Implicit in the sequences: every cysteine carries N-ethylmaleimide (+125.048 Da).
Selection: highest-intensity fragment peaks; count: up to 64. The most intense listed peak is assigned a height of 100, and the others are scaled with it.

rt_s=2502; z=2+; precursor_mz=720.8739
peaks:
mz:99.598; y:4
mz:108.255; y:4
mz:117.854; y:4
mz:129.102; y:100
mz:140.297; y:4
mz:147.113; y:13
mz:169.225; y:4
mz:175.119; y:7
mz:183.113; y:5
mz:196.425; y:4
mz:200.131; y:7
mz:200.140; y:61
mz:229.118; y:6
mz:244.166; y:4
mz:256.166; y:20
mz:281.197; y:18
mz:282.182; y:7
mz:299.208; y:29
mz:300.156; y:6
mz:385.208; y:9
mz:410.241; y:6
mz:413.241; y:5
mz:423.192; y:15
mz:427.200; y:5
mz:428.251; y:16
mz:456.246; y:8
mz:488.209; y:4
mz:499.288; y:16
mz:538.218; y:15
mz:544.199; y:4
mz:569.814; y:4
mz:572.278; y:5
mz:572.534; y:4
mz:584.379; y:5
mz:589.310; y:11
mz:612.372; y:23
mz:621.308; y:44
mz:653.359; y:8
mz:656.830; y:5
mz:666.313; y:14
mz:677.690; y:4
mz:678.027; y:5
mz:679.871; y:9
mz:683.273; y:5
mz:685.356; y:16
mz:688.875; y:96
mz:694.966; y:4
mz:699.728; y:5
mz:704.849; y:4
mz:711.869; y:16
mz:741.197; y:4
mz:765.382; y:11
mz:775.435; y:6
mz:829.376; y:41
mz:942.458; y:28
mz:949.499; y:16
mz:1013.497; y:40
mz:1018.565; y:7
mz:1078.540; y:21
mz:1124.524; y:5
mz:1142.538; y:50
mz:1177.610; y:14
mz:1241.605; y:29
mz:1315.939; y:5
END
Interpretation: AKVEAIYKDM(ox)EK
ID confidence: confident
Mods: oxidation on M10; Mass error: +0.2 ppm; Cleavages seen: 10 of 11; Protein: Drosophila dodeca-satellite protein 1 (Dp1, Q9U982); Location: 300-311; Neutral mass: 1439.733 Da
Ions assigned: y1 = 147.11, y3 = 423.19, y4 = 538.22, y5 = 666.31, y6 = 829.38, y7 = 942.46, y8 = 1013.50, y9 = 1142.54, y10 = 1241.61, y10(2+) = 621.31, y11(2+) = 685.36, b2 = 200.14, b3 = 299.21, b4 = 428.25, b5 = 499.29, b6 = 612.37, b7 = 775.44, b9 = 1018.57, y1-H2O = 129.10, y6-CH4SO = 765.38, y8-CH4SO = 949.50, y9-CH4SO = 1078.54, y9-H2O = 1124.52, y10-CH4SO = 1177.61, y10-CH4SO(2+) = 589.31, y11-CH4SO(2+) = 653.36, b2-NH3 = 183.11, b3-H2O = 281.20, b3-NH3 = 282.18, b4-H2O = 410.24, a6 = 584.38, p-CH4SO(2+) = 688.88, p-H2O(2+) = 711.87, internal VE = 229.12, internal VEA = 300.16, internal VEAI = 413.24

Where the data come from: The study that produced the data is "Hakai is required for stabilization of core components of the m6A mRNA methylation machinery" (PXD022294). The origin of the sample is Drosophila melanogaster. The sample: strain: S2R+; material: cells; genotype: control knockdown (lacZ dsRNA). Proteins were proteolysed with trypsin. Note that the data were acquired on Q Exactive Plus with HCD fragmentation.